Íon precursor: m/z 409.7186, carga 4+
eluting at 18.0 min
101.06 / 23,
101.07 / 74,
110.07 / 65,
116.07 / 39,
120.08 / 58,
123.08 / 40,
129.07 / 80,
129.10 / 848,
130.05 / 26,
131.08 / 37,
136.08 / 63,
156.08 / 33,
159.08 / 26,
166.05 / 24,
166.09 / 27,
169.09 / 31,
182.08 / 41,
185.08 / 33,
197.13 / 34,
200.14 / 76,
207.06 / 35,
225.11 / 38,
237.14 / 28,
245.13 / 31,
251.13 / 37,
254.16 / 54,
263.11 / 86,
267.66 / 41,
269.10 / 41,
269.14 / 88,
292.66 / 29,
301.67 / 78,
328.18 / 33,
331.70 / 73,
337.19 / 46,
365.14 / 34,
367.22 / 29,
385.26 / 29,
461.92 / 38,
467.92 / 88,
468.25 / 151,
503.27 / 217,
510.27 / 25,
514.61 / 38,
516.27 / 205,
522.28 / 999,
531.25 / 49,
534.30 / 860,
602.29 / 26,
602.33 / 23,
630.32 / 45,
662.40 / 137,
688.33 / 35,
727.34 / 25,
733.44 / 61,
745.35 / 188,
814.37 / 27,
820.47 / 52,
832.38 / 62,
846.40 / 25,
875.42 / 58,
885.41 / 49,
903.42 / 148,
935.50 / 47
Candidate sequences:
1. AGTRESVDSAKPRVY	99%
Modified residues: none
Molecular formula: C69H114N22O24
Calculated mass: 1634.8376 Da
Matched intensity: 55%
Backbone bonds with an ion: 9 of 14
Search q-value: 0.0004
Observed mass: 1634.845 Da
Explained peaks:
101.06 / 23 <?>,
101.07 / 74 <a2>,
110.07 / 65 <?>,
116.07 / 39 <?>,
120.08 / 58 <?>,
123.08 / 40 <?>,
129.07 / 80 <b2>,
129.10 / 848 <?>,
130.05 / 26 <?>,
131.08 / 37 <int. GT-CO>,
136.08 / 63 <imm(Y)>,
156.08 / 33 <?>,
159.08 / 26 <int. GT>,
166.05 / 24 <?>,
166.09 / 27 <?>,
169.09 / 31 <?>,
182.08 / 41 <y1>,
185.08 / 33 <?>,
197.13 / 34 <?>,
200.14 / 76 <int. AK>,
207.06 / 35 <?>,
225.11 / 38 <?>,
237.14 / 28 <?>,
245.13 / 31 <?>,
251.13 / 37 <?>,
254.16 / 54 <int. PR>,
263.11 / 86 <?>,
267.66 / 41 <y4^2>,
269.10 / 41 <?>,
269.14 / 88 <?>,
292.66 / 29 <?>,
301.67 / 78 <?>,
328.18 / 33 <?>,
331.70 / 73 <y5^2>,
337.19 / 46 <?>,
365.14 / 34 <?>,
367.22 / 29 <y6^2>,
385.26 / 29 <?>,
461.92 / 38 <?>,
467.92 / 88 <?>,
468.25 / 151 <y8^2>,
503.27 / 217 <y13^3>,
510.27 / 25 <?>,
514.61 / 38 <?>,
516.27 / 205 <?>,
522.28 / 999 <y14^3>,
531.25 / 49 <?>,
534.30 / 860 <y4>,
602.29 / 26 <b6>,
602.33 / 23 <?>,
630.32 / 45 <?>,
662.40 / 137 <y5>,
688.33 / 35 <?>,
727.34 / 25 <?>,
733.44 / 61 <y6>,
745.35 / 188 <?>,
814.37 / 27 <?>,
820.47 / 52 <y7>,
832.38 / 62 <?>,
846.40 / 25 <?>,
875.42 / 58 <a9>,
885.41 / 49 <b9-H2O>,
903.42 / 148 <b9>,
935.50 / 47 <y8>

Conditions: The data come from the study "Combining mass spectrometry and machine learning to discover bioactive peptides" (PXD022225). Origin (species): Mus musculus. Recorded for this sample: material: brain; strain: C57BL/KS; genotype: Lepr db/+; health: lean control; time: age 15 weeks. The peptides were analyzed without enzymatic digestion. Fragmentation was done with HCD.